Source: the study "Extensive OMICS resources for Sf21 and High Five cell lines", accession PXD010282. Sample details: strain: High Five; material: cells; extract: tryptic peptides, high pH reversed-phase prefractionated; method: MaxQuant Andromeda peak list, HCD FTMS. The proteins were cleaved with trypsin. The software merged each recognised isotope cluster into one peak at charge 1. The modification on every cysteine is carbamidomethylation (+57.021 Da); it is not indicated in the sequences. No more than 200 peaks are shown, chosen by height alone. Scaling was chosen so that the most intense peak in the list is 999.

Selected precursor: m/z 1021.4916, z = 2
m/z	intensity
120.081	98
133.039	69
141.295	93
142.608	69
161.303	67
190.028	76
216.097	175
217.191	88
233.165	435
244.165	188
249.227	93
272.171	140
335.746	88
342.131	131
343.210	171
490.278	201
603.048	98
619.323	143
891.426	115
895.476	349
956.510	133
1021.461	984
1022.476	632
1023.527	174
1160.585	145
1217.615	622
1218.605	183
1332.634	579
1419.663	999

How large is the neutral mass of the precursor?
The calculation (m/z − 1.00728) × 2 returns 2040.969 Da.

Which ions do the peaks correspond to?
272.171 y2, 343.210 y3, 490.278 y4, 619.323 y5, 895.476 y7, 1023.527 y8, 1160.585 y9, 1217.615 y10, 1332.634 y11, 1419.663 y12, 891.426 y15++, 233.165 a2, 216.097 int TN, 120.081 imm. F

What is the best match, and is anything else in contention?
FLTNFSN[+0.9840]GHQYLEFAPR (99%)

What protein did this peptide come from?
DNA polymerase alpha subunit B (SFRICE_002105, A0A2H1WZ21, Spodoptera frugiperda), residues 102 to 118 (not unique: other genes encoding it, 2).

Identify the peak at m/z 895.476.
It is y7 at m/z 895.476: the last 7 residues (YLEFAPR), charge 1+.

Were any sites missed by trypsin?
None present.

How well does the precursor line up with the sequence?
The calculated m/z comes out at 1021.4920, for an error of -0.4 ppm.